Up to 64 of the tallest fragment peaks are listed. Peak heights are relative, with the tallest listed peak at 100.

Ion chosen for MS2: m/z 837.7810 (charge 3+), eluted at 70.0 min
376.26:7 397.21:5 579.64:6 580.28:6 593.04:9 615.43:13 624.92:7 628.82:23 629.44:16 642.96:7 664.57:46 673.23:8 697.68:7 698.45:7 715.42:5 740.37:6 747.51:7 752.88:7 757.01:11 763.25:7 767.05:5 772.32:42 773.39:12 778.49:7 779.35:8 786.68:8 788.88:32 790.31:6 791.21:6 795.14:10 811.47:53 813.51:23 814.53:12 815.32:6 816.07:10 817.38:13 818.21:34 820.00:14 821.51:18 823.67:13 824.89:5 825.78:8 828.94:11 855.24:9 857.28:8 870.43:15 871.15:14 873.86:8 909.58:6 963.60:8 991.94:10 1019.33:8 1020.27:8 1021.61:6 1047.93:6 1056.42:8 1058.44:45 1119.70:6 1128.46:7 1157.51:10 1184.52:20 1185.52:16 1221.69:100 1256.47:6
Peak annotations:
y11++: 593.04
b10-H3PO4++: 615.43
b9++ or y12++: 628.82
b10++: 664.57
y7: 772.32
y7 isotope: 773.39
y16-H3PO4++: 817.38
b14-H3PO4++: 821.51
y16-H2O++: 857.28
b14++ or b15-H3PO4++: 870.43
b7: 1058.44
b8: 1157.51
y11: 1184.52
y11 isotope: 1185.52
b9: 1256.47
Sequences that fit:
* (tmt)-SPLRPT(ph)PVVAPSEVPAGFPQR (favoured, 70%)
* (tmt)-S(ph)PLRPTPVVAPSEVPAGFPQR (outside chance, 20%)
The peaks do not settle the modification site.
From protein: H2.0-like homeobox protein (HLX, Q14774)
Measured neutral mass: 2510.321 Da

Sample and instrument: Biological source: Homo sapiens. Experimental condition: strain: HEK293T; material: cells; extract: phosphopeptide enrichment (Fe-NTA); fraction: 6. The digest was prepared with trypsin. Tandem mass spectra were obtained on Orbitrap Fusion Lumos by means of CID fragmentation. The fragment scans are low resolution (about ±0.5 m/z).